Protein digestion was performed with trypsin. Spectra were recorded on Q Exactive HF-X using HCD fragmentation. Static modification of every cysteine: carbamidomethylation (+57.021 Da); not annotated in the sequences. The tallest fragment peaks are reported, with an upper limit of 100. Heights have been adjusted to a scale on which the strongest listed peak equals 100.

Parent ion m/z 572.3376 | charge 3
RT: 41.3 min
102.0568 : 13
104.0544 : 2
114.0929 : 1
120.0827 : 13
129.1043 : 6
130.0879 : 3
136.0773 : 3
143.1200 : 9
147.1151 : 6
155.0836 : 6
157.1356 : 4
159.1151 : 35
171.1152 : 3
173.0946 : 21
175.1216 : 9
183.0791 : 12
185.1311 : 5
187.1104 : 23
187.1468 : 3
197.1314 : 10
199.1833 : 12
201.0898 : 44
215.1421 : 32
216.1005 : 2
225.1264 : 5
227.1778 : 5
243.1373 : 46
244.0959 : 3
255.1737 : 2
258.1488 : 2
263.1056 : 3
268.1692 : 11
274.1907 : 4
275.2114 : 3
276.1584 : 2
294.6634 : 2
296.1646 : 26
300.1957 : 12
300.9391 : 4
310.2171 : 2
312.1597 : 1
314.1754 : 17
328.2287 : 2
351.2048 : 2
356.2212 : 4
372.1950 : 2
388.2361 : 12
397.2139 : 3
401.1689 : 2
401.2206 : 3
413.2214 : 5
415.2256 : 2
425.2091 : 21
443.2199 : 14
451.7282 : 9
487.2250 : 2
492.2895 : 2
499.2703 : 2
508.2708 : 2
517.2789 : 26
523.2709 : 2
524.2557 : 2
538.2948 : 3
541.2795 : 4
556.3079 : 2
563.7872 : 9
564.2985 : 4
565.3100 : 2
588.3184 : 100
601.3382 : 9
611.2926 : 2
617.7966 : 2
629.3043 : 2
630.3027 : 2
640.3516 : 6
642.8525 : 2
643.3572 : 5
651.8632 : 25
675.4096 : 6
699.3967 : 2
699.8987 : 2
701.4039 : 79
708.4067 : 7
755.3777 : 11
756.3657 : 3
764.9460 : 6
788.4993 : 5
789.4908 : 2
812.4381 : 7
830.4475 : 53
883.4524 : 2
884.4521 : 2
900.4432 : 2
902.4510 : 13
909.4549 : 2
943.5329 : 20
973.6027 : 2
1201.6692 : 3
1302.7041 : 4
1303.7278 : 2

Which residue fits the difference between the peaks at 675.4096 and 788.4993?
The observed gap, 113.0897, agrees with the residue mass of leucine or isoleucine (L/I), 113.0841.

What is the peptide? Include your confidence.
SVLITGGNGQLGTELKK (0.99)

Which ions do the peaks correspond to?
102.0568  imm E
129.1043  y1-H2O
130.0879  y1-NH3
147.1151  y1
159.1151  a2
187.1104  b2
275.2114  y2
300.1957  b3
601.3382  y12^2
642.8525  y13-H2O^2
651.8632  y13^2
675.4096  y6
699.3967  y14-H2O^2
699.8987  y14-NH3^2
708.4067  y14^2
764.9460  y15^2
788.4993  y7
1201.6692  y12
Likely co-fragmented peptide: EALEIAENVR (2+), giving y1 175.1216, b2 201.0898, y2 274.1907, b3 314.1754, y3 388.2361, b4 443.2199, y4 517.2789, b5 556.3079, y5 588.3184, y6 701.4039, y7 830.4475, y8 943.5329